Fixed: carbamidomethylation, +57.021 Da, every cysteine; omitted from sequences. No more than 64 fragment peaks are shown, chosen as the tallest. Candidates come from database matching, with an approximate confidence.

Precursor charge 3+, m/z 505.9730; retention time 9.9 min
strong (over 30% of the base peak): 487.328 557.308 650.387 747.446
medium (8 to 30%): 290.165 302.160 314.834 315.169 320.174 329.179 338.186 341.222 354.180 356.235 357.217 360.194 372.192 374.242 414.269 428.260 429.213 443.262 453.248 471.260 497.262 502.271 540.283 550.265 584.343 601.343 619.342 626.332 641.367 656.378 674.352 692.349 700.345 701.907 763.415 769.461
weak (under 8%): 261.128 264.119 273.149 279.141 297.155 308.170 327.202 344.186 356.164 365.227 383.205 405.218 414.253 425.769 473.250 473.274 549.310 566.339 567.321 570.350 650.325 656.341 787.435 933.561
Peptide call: IVNKEGKPYIQVK
Conf.: 99%
Other contenders: none
PTMs: none
Calculated mass: 1514.8821 Da
Mass error: +10.0 ppm
Matched intensity: 47%
Measured neutral mass: 1514.897 Da
Order not shown by the fragments: V2-N3, K4-E5, Q11-K13
Ions assigned: internal KEG-H2O = 297.16 | internal KEG = 315.17 | b3 = 327.20 | internal IQV = 341.22 | internal NKE-H2O = 354.18 | y3-NH3 = 357.22 | internal NKE = 372.19 | y3 = 374.24 | internal YIQ = 405.22 | internal NKEG = 429.21 | internal KEGK = 443.26 | internal VNKE = 471.26 | y4 = 487.33 | internal PYIQ = 502.27 | b5-H2O = 566.34 | b5-NH3 = 567.32 | b5 = 584.34 | b6 = 641.37 | y5 = 650.39 | y12^2+ = 701.91 | y6 = 747.45 | b7 = 769.46

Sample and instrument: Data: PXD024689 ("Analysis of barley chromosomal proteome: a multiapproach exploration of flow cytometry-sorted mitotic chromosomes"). Material from Hordeum vulgare was analysed. The sample: strain: Morex. The proteins had been digested by trypsin. Instrument used: maXis.